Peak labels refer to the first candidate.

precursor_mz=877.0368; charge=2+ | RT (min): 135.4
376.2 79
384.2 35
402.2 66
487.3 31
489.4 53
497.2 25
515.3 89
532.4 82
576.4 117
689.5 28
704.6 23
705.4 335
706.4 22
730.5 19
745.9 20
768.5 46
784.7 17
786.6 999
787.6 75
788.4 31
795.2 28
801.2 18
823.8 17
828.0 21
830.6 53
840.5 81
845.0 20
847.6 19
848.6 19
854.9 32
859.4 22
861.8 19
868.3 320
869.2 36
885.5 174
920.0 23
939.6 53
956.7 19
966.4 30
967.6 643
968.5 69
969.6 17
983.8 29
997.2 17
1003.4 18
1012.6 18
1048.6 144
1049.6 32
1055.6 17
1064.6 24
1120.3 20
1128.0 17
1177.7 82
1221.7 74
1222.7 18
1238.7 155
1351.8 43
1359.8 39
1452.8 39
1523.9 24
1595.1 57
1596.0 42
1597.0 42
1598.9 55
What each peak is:
- 376.2: y1
- 489.4: y2
- 576.4: y3
- 689.5: y4
- 786.6: y5
- 885.5: y6
- 1048.6: y7
- 1238.7: y8
- 1351.8: y9
- 1452.8: y10
- 402.2: b2
- 515.3: b3
- 705.4: b4
- 967.6: b6
- 1064.6: b7
- 1177.7: b8
- 768.5: y5-H2O
- 1221.7: y8-NH3
- 384.2: b2-H2O
- 497.2: b3-H2O
- 1359.8: b10-H2O
- 487.3: a3
- 840.5: a5
- 939.6: a6
- 868.3: prec-H2O++
- 706.4: b4 isotope
- 787.6: y5 isotope
- 968.5: b6 isotope
- 1049.6: y7 isotope
- 1222.7: y8-NH3 isotope
What it could be:
  [TMT6plex]-ATLW[Trp->Kynurenin]YVPLSLK[TMT6plex]	0.90
PTMs: a TMT 6/10/11-plex tag on the N-terminus, oxidation to kynurenine on W4 and a TMT 6/10/11-plex tag on K11
Formula: C79[13C]8H139N15[15N]2O20
Theoretical neutral mass: 1752.0591 Da
Taxon: Homo sapiens
Precursor neutral mass: 1752.059 Da
Order not shown by the fragments: none

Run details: The specimen is from Homo sapiens. The sample: fraction: 17. The protein sample was treated with trypsin for digestion. The mass spectrometer used was Orbitrap Fusion Lumos, with CID as the fragmentation method. Low-resolution MS/MS; allow 0.5 m/z on fragment masses.